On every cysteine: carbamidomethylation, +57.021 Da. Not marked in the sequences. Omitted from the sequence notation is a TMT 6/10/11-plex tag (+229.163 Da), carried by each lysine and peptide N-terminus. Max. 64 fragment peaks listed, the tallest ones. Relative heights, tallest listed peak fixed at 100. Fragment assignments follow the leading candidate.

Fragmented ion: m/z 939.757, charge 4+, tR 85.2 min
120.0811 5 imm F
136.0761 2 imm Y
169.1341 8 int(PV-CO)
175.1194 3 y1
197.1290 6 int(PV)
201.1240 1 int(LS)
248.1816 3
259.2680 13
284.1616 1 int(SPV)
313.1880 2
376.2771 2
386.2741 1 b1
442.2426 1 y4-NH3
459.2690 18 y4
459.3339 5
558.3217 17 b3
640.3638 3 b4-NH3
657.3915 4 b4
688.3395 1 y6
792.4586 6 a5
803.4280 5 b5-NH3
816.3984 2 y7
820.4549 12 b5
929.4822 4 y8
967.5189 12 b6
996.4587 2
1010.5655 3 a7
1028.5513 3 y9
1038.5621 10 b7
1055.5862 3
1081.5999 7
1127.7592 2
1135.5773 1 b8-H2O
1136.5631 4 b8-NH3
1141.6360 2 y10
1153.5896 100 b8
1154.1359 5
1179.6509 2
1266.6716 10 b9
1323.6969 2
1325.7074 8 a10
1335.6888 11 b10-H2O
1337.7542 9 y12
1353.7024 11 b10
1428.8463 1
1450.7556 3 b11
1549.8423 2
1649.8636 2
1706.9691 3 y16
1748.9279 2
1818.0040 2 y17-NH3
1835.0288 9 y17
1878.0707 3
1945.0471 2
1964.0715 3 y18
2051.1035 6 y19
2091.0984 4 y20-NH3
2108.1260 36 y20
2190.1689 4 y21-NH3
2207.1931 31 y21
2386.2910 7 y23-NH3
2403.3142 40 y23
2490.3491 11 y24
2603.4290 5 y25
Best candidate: RGDVYFADLSPVVGSEQGGVRPVLVIQNDIGNR
Probability correct: 99%
Alternatives: -
Molecular formula: C162[13C]4H268N47[15N]O51 | Explained intensity: 89% | Backbone bonds with an ion: 24 of 32 | Source protein: Endoribonuclease EndoA (ndoA, P96622) | Position in protein: 5-37 | Taxon: Bacillus subtilis | Residues whose order the peaks leave open: G2-D3, G18-R21, P22-V23, N28-D29, I30-N32

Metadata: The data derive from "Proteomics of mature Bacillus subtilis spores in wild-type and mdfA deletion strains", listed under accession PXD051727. The sample analysed here came from Bacillus subtilis PY79. Conditions of this sample: strain: PY79; material: mature spores; extract: high pH reversed-phase peptide fraction; fraction: 5. Digestion protease: trypsin. The peptides were measured on Orbitrap Fusion.